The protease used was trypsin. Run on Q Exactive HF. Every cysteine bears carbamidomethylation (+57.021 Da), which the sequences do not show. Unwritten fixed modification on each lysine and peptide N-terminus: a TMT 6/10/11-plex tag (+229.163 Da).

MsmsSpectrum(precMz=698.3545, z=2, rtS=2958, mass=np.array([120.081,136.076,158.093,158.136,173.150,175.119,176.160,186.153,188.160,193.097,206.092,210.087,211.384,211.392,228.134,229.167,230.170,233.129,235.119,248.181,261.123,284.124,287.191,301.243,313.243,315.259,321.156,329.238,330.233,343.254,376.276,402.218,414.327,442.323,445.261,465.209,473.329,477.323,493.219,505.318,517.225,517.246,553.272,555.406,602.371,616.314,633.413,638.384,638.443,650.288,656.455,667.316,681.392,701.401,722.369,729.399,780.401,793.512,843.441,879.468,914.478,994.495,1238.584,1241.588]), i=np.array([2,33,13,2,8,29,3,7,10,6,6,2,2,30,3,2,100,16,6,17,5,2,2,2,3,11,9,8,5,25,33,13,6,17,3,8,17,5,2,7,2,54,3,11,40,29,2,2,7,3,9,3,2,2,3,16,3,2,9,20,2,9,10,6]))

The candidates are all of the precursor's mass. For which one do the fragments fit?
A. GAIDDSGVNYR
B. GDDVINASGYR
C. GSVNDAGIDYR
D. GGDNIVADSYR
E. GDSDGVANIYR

B

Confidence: confident, 99%
Interpreted peaks: y1 (175.119) | y5 (553.272) | y6 (667.316) | y7 (780.401) | y8 (879.468) | y9 (994.495) | b1 (287.191) | b2 (402.218) | b3 (517.246) | b4 (616.314) | b5 (729.399) | b6 (843.441) | b7 (914.478) | y1-NH3 (158.093) | y2-NH3 (321.156) | y4-NH3 (465.209) | y6-NH3 (650.288) | a5 (701.401) | Y immonium (136.076) | intact tag (230.170)